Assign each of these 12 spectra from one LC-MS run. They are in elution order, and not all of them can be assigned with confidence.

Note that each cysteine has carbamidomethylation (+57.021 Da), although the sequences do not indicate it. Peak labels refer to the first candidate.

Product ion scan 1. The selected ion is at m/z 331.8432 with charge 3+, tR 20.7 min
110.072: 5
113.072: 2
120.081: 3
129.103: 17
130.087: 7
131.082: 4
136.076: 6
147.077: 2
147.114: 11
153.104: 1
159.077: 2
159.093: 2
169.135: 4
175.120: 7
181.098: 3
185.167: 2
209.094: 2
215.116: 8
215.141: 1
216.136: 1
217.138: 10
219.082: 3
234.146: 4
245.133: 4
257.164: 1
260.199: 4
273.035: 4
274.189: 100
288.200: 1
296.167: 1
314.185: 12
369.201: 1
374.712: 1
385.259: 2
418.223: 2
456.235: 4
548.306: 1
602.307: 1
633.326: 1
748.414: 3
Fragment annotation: y1 = 147.11, y2 = 234.15, y7 = 748.41, y7²⁺ = 374.71, y8²⁺ = 418.22, b2 = 159.08, y1-H2O = 129.10, y1-NH3 = 130.09, y2-H2O = 216.14, a2 = 131.08, Imm-F = 120.08
Peptide: ASSGGRPFSK
Certainty: 0.90
PTMs: none; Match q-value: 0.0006; Observed mass: 992.508 Da; Order not shown by the fragments: A1-S2, G4-F8

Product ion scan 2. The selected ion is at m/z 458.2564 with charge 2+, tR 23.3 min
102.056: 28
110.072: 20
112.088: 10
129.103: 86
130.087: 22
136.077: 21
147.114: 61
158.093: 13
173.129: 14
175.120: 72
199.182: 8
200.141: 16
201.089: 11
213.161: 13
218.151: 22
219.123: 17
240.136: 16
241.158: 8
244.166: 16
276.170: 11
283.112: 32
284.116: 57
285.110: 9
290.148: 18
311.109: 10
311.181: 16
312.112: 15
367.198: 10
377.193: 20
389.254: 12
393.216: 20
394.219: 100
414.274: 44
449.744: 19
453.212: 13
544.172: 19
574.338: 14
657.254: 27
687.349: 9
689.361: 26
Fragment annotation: y1 = 175.12, y1-NH3 = 158.09, prec-NH3²⁺ = 449.74, Imm-E = 102.06, Imm-R-NH3 = 112.09
Peptide: REEVLNR
Certainty: 0.50
Observed mass: 914.498 Da

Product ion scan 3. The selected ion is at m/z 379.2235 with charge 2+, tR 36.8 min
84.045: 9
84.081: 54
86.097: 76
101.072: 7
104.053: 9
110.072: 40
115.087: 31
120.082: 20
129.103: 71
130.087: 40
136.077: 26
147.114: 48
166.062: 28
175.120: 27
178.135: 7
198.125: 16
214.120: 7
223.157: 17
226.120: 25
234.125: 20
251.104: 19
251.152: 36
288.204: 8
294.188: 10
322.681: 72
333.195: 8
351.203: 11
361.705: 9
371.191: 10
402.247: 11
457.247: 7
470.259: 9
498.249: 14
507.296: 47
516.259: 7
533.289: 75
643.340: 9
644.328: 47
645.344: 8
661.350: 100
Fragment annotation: y1 = 147.11, y3 = 351.20, y5 = 507.30, y6²⁺ = 322.68, b2 = 251.15, y1-H2O = 129.10, y1-NH3 = 130.09, y3-H2O = 333.20, a2 = 223.16, int GVG = 214.12, Imm-K-NH3 = 84.08, Imm-L/I = 86.10, Imm-H = 110.07, Imm-F = 120.08
Peptide: LHGVGFK
Certainty: 0.99
PTMs: none; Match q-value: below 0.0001; Observed mass: 756.432 Da; Order not shown by the fragments: G3-V4, G5-F6

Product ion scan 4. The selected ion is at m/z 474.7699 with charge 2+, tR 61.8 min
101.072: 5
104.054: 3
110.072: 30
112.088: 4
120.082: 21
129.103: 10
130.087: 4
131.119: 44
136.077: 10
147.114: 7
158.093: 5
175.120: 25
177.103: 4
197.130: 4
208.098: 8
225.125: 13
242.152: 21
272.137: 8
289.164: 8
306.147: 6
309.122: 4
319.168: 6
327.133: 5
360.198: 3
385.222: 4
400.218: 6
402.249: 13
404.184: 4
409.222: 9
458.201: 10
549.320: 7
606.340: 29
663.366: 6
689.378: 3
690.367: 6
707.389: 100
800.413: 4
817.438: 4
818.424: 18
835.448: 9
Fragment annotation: y1 = 175.12, y2 = 289.16, y3 = 402.25, y4 = 549.32, y5 = 606.34, y6 = 707.39, y7 = 835.45, b2 = 242.15, b4 = 400.22, y1-NH3 = 158.09, y2-NH3 = 272.14, y3-NH3 = 385.22, y6-H2O = 689.38, y6-NH3 = 690.37, y7-H2O = 817.44, y7-NH3 = 818.42, y7-H2O²⁺ = 409.22, b2-NH3 = 225.13, int TGF = 306.15, Imm-Q = 101.07, Imm-R-NH3 = 112.09, Imm-F = 120.08
Peptide: LQTGFLNR
Certainty: 0.99
PTMs: none; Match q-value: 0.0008; Observed mass: 947.525 Da; Order not shown by the fragments: none

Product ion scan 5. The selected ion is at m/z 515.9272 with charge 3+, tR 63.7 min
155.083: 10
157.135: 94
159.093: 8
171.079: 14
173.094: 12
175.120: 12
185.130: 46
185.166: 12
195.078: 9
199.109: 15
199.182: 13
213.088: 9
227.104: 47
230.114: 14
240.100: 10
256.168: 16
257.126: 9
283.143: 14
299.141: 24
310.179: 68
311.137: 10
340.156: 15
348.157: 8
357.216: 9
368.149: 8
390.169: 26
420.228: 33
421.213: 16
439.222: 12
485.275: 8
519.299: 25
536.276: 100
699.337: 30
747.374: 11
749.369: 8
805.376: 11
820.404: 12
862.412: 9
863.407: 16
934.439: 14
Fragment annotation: y2 = 310.18, y3 = 439.22, y4 = 536.28, y5 = 699.34, y6 = 862.41, b2 = 185.13, b3 = 256.17, b4 = 357.22, b5 = 485.28, y3-H2O = 421.21, a2 = 157.14, int AT-H2O = 155.08, int AT = 173.09, int PE-CO = 199.11, int PE = 227.10, int TQ = 230.11, int QQ = 257.13, int YPE = 390.17
Peptide: ALATQQAYYPEYK
Certainty: 0.99
PTMs: none; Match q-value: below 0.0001; Observed mass: 1544.760 Da; Order not shown by the fragments: A1-L2, Q6-A7, Y12-K13

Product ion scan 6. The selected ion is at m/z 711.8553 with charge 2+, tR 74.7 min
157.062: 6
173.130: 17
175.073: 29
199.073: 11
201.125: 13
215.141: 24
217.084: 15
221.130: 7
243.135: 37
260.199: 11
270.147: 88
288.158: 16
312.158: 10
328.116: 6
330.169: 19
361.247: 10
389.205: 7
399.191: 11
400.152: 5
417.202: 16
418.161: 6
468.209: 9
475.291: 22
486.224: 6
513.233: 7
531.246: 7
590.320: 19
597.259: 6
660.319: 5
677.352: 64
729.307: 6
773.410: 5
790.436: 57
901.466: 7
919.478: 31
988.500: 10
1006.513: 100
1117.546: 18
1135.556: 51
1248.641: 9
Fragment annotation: y2 = 260.20, y3 = 361.25, y4 = 475.29, y5 = 590.32, y6 = 677.35, y7 = 790.44, y8 = 919.48, y9 = 1006.51, y10 = 1135.56, y11 = 1248.64, b2 = 175.07, b3 = 288.16, b4 = 417.20, y6-NH3 = 660.32, y7-NH3 = 773.41, y8-H2O = 901.47, y9-H2O = 988.50, y10-H2O = 1117.55, b2-H2O = 157.06, b3-H2O = 270.15, b4-H2O = 399.19, b5-H2O = 486.22, a4 = 389.21, int SL-CO = 173.13, int ES-H2O = 199.07, int SL = 201.13, int TL = 215.14, int ES = 217.08, int LE = 243.14, int SLE-H2O = 312.16, int SLE = 330.17, int SDNT = 418.16
Peptide: SSLESELSDNTLK
Certainty: 0.99
PTMs: none; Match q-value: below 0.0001; Observed mass: 1421.696 Da; Order not shown by the fragments: L12-K13

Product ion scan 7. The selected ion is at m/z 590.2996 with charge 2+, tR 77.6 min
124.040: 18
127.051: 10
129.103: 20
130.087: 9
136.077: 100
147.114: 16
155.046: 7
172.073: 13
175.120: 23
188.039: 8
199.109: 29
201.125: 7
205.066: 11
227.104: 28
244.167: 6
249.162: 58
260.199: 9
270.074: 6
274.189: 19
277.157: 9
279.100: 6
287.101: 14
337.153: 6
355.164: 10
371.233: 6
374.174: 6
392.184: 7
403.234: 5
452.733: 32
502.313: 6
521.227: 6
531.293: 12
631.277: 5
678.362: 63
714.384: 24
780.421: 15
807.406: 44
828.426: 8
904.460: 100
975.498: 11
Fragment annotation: y1 = 147.11, y2 = 260.20, y6 = 780.42, b2 = 172.07, b3 = 287.10, y1-H2O = 129.10, y1-NH3 = 130.09, y3-H2O = 371.23, b2-NH3 = 155.05, b3-NH3 = 270.07, int IDY = 392.18, int DYIE = 521.23, Imm-Y = 136.08
Peptide: GNDIDYIEIK
Certainty: 0.99
PTMs: none; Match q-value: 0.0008; Observed mass: 1178.585 Da; Order not shown by the fragments: G1-N2, D5-E8

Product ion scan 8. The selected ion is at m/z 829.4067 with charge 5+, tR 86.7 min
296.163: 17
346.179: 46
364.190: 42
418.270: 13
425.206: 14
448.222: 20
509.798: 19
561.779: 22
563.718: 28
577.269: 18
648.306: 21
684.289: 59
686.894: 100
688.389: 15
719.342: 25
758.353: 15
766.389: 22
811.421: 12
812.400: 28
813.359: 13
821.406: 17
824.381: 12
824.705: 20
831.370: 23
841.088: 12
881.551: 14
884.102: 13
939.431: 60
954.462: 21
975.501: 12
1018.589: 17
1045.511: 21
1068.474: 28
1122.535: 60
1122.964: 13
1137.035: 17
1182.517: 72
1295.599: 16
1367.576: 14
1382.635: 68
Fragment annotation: y4 = 418.27, y9 = 1018.59, y9²⁺ = 509.80, y13²⁺ = 686.89, b14²⁺ = 812.40, b3-H2O = 296.16, b4-H2O = 425.21, b9-H2O = 1045.51
Peptide: EALEQIHQNFGNLESM(+15.99)SLHASTSDDPGSIHNVHLTVAK
Certainty: 0.60
Observed mass: 4141.997 Da
Likely also present: IYSINEGYAAEWDK (2+), giving b3 = 364.19, y3 = 448.22, y4 = 577.27, y5 = 648.31, y6 = 719.34, y8 = 939.43, y9 = 1068.47, y10 = 1182.52, y11 = 1295.60, y12 = 1382.64

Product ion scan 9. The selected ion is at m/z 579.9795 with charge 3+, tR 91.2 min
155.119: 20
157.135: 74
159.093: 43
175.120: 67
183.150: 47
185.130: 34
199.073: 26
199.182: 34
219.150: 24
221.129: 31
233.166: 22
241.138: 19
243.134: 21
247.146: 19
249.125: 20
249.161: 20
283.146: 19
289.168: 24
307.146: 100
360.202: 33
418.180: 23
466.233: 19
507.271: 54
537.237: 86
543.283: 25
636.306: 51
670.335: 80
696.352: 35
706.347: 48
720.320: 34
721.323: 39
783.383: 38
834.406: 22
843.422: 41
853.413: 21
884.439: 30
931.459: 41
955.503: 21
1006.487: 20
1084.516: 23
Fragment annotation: y1 = 175.12, y3 = 360.20, y4 = 507.27, y5 = 670.34, y9 = 1084.52, b2 = 185.13, a2 = 157.14
Peptide: AIELVKDDAIYFANR
Certainty: 0.99
PTMs: none; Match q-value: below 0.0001; Observed mass: 1736.917 Da; Order not shown by the fragments: A1-I2, E3-K6, D7-I10, A13-N14
Likely also present: KIGDEYFTFVTECK (3+), giving y2 = 307.15, y4 = 537.24, b5 = 543.28, y5 = 636.31, b6 = 706.35, b7 = 853.41

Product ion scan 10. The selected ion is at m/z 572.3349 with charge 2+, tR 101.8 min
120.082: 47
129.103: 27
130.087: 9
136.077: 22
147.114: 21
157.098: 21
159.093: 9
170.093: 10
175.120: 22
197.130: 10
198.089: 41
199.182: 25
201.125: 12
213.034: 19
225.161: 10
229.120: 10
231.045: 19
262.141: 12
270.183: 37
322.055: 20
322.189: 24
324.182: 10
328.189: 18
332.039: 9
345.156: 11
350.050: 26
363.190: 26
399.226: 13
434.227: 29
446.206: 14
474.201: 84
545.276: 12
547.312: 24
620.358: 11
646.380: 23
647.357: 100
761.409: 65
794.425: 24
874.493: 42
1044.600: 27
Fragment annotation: y1 = 147.11, y2 = 262.14, y3 = 363.19, y4 = 434.23, y5 = 547.31, y6 = 646.38, y7 = 761.41, y8 = 874.49, y10 = 1044.60, b2 = 157.10, b3 = 270.18, y1-NH3 = 130.09, a2 = 129.10, int IDV = 328.19, int GLID = 399.23
Peptide: VGLIDVLATDK
Certainty: 0.90
PTMs: none; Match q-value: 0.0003; Observed mass: 1142.655 Da; Order not shown by the fragments: none

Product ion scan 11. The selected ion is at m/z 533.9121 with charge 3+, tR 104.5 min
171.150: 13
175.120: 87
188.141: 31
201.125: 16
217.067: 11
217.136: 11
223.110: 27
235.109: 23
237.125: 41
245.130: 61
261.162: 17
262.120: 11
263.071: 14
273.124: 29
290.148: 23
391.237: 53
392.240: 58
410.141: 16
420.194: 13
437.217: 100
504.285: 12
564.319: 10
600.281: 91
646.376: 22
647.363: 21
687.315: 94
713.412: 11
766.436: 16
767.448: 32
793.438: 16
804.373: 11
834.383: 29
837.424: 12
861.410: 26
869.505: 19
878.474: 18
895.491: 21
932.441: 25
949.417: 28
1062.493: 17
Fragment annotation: y1 = 175.12, y2 = 290.15, y3 = 437.22, y4 = 600.28, y5 = 687.32, y6 = 834.38, y7 = 949.42, y8 = 1062.49, b2 = 263.07, b3 = 410.14, y2-NH3 = 273.12, y3-NH3 = 420.19, int FS = 235.11, int DFKI = 504.29
Peptide: M(+15.99)DFKIDFSYFDR
Certainty: 0.99
PTMs: oxidation on M1; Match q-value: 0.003; Observed mass: 1598.714 Da; Order not shown by the fragments: M1-D2

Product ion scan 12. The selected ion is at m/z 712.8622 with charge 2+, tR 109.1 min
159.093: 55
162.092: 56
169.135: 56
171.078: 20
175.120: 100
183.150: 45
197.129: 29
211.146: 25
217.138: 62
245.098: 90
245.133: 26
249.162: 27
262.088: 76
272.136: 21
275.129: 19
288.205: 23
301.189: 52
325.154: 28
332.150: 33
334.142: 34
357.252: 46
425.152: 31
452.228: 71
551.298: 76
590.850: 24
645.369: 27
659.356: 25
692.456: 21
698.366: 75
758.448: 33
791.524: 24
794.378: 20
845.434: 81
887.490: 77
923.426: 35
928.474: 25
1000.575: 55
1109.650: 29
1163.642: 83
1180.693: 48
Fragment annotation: y1 = 175.12, y2 = 288.21, y5 = 645.37, y6 = 758.45, y7 = 887.49, y8 = 1000.58, y9 = 1163.64, b2 = 262.09, b3 = 425.15
Peptide: TCYIEIIDELR
Certainty: 0.99
PTMs: only the fixed ones; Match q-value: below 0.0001; Observed mass: 1423.710 Da; Order not shown by the fragments: T1-C2, I7-E9

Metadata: The sample was sourced from Bombyx mori. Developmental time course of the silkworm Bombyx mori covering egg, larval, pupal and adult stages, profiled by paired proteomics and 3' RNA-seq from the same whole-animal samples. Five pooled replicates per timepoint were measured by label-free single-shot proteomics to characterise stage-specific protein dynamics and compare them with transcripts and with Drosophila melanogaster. Sample details: material: whole animal; time: egg, freshly laid (white); stage: egg. Protease: trypsin. The mass spectrometer used was Orbitrap Exploris 480, with HCD as the fragmentation method.